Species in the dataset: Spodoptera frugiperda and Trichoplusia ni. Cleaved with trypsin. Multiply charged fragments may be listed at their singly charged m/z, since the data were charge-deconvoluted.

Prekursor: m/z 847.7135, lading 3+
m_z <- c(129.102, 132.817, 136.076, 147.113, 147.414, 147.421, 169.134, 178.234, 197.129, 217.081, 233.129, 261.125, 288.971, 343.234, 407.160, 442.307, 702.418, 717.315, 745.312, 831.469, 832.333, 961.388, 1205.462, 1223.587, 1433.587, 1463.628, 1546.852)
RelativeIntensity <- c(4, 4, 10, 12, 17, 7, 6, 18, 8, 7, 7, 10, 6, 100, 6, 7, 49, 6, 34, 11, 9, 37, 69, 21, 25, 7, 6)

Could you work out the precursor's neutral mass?
The expression (m/z − 1.00728) × 3 evaluates to 2540.119 Da.

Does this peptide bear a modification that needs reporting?
No, none to report.

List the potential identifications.
REENSESEEDIDNYEPYVPVK - 0.99

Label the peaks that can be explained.
* 129.102 = y1-H2O
* 136.076 = imm. Y
* 147.113 = y1
* 169.134 = internal-VP-CO
* 197.129 = internal-VP
* 217.081 = internal-SE
* 233.129 = internal-PY-CO
* 261.125 = internal-PY
* 343.234 = y3
* 407.160 = internal-NYE
* 442.307 = y4
* 702.418 = y6
* 717.315 = a6
* 745.312 = b6
* 831.469 = y7
* 832.333 = b7
* 961.388 = b8
* 1205.462 = b10
* 1223.587 = y10
* 1433.587 = b12

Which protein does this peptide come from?
RNA helicase (LOC113508964, A0A7E5X5F7, Trichoplusia ni), residues 18 to 38.

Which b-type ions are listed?
b6, b7, b8, b10 and b12.

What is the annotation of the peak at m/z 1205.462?
The ion b10 gives the peak at m/z 1205.462; it corresponds to the first 10 residues (REENSESEED), charge 1+.